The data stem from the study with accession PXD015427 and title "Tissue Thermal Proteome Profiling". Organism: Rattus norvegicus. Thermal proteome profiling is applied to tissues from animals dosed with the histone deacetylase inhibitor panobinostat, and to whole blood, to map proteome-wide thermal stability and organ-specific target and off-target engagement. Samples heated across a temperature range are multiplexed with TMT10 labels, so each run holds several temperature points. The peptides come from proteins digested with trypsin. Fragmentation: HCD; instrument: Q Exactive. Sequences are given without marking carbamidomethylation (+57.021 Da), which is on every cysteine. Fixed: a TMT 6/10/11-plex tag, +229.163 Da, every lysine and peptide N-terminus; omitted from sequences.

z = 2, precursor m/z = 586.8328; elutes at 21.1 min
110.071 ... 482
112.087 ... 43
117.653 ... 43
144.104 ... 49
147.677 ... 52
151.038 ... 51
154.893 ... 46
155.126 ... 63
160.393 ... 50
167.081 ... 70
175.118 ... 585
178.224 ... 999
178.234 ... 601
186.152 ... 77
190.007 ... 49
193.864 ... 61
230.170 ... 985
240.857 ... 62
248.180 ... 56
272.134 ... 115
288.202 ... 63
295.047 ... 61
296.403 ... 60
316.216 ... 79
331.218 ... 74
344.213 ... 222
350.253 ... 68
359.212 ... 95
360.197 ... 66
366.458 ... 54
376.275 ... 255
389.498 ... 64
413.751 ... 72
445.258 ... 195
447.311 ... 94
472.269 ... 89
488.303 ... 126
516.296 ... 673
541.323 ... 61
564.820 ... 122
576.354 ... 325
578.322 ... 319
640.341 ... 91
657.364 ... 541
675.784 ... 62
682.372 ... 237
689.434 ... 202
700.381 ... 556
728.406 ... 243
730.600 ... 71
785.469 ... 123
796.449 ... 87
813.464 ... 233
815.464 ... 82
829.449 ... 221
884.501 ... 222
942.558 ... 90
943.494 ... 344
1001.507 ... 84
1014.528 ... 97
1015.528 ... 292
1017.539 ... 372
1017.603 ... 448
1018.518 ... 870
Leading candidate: NTAPSLANR - 99%
PTMs: only the fixed ones; Formula: C46[13C]4H86N15[15N]O16; Error: -0.2 ppm; Matched intensity: 44%; Protein match: Chromodomain Y-like protein (Cdyl, Q6AYK9); Organism: Rattus norvegicus; Order taken from the database: P4-S5
Ions assigned: 112.087 is R-17 immonium, 175.118 is y1, 230.170 is whole tag, 272.134 is y2-17, 316.216 is a1, 344.213 is b1, 360.197 is y3, 445.258 is b2, 488.303 is a3, 516.296 is b3, 578.322 is precursor-17^2, 640.341 is y6-17, 657.364 is y6, 682.372 is b5-18, 700.381 is b5, 728.406 is y7, 785.469 is a6, 813.464 is b6, 829.449 is y8, 884.501 is b7